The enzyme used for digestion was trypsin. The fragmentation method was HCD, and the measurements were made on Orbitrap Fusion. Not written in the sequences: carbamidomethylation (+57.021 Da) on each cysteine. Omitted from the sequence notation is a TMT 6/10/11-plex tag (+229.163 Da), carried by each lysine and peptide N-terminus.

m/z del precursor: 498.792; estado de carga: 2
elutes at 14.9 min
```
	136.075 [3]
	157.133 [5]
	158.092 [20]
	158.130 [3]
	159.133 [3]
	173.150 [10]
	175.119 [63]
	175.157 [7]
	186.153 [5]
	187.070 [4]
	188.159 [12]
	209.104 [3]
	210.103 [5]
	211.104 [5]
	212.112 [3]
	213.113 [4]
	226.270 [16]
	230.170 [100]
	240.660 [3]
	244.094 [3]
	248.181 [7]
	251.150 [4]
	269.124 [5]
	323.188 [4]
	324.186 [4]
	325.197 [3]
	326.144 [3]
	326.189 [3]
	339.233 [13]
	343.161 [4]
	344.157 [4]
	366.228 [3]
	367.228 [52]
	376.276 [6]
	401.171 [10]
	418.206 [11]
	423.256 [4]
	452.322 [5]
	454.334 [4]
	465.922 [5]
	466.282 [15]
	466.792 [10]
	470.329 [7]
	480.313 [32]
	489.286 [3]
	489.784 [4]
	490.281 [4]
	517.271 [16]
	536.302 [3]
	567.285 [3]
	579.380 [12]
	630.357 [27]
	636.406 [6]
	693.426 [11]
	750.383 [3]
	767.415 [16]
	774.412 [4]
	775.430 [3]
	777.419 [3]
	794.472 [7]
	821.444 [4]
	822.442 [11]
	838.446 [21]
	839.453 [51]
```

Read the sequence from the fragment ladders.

The 2+ precursor at m/z 498.792 corresponds to a neutral mass of 995.569 Da.

Reading the y ions from the C-terminus, with water plus a proton (19.018) as the start:
y1 175.119: +156.101 = R
y? 418.206: +243.087 = a gap consistent with D + Q, or E + N, or G + W
y? 517.271: +99.065 = V
y? 630.357: +113.086 = L/I
From the last y ion to the intact peptide (MH+): 366.22 = H with the terminal +229.16

b ladder from the N-terminus, baseline proton = 1.007:
b1 367.228: +366.221 = H with the terminal +229.16
b2 480.313: +113.085 = L/I
b3 579.380: +99.067 = V
b4 636.406: +57.026 = G
b5 693.426: +57.020 = G
Beyond the last b ion, up to the whole peptide (MH+, less water): 285.14 = a gap consistent with E + R, or V + W

Across the two ladders, b 693.426 to the complement of y 175.119: 129.04 = E

Matched peptide: HLVGGER. Calculated mass: 995.572 Da. The mass differences alone cannot distinguish L from I.

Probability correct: 99%
Fragment matches:
ion	m/z
y1-NH3	158.09
y1	175.12
int(GE)	187.07
whole tag	230.17
int(GGE)	244.09
a1	339.23
int(VGGE)	343.16
y3-NH3	344.16
b1	367.23
y4	418.21
a2	452.32
b2	480.31
p-H2O 2+	489.78
p-NH3 2+	490.28
y5	517.27
b3	579.38
y6	630.36
b4	636.41
b5	693.43